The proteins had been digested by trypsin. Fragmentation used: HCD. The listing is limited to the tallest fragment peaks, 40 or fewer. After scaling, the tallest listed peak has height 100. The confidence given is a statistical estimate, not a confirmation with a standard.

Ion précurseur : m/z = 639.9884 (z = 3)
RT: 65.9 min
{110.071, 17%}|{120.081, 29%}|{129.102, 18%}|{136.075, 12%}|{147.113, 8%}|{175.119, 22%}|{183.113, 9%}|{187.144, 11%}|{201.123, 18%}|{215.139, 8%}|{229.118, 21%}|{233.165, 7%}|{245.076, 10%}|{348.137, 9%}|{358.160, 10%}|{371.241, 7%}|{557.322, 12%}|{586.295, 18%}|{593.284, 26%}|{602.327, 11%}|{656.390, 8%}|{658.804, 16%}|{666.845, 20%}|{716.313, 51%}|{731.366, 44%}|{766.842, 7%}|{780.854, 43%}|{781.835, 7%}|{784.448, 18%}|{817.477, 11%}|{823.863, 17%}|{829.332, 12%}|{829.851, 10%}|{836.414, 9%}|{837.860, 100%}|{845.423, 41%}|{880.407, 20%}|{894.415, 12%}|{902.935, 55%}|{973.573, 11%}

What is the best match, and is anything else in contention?
IDEVEEMLTNNRIWR
ID confidence: high

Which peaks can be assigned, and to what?
175.119 -> y1, 602.327 -> y9^2, 666.845 -> y10^2, 731.366 -> y11^2, 845.423 -> y13^2, 902.935 -> y14^2, 229.118 -> b2, 358.160 -> b3, 836.414 -> y13-H2O^2, 894.415 -> y14-NH3^2, 201.123 -> a2